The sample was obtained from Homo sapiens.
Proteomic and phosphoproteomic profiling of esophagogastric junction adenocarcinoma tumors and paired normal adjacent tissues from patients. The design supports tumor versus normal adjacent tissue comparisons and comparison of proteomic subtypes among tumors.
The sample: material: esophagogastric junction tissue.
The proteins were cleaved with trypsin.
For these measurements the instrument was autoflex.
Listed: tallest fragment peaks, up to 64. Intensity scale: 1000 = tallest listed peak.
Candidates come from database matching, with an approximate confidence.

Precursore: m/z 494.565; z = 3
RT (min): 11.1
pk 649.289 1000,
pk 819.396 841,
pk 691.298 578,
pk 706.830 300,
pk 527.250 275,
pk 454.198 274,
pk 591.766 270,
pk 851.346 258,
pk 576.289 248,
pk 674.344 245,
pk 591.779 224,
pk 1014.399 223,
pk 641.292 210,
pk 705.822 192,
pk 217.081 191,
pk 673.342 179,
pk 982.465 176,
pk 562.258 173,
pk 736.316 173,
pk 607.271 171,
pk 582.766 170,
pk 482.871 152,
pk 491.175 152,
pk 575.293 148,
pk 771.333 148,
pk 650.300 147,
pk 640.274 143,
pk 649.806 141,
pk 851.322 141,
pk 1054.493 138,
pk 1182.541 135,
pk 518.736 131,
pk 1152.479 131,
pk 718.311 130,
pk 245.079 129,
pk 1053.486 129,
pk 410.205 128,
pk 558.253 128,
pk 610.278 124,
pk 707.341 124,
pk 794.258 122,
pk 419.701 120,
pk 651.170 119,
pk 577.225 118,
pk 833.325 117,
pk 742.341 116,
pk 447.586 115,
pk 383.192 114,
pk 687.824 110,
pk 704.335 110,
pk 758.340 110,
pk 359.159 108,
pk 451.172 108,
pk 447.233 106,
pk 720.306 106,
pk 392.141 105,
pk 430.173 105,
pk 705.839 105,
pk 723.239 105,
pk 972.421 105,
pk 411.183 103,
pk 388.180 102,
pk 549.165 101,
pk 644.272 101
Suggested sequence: AIN(deam)EAYKEDYHK, 99%
Elemental formula: C66H96N16O23
Intensity explained: 40%
Bonds covered: 9 of 11
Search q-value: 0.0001
Source protein: Annexin A6 (ANXA6, P08133)
Protein's organism: Homo sapiens
Peaks accounted for: y3 +YHK (447.233), y4 +D (562.258), y5 +E (691.298), y6 +K (819.396), y6 2+ (410.205), y7 +Y (982.465), y8 +A (1053.486), y8 2+ (527.250), y9 +E (1182.541), y9 2+ (591.779), y10 2+ +N(deam) (649.289), y11 2+ +I (705.822), y8-NH3 2+ (518.736), y9-H2O 2+ (582.766), y10-H2O 2+ (640.274), b4-H2O (411.183), y8 isotope (1054.493)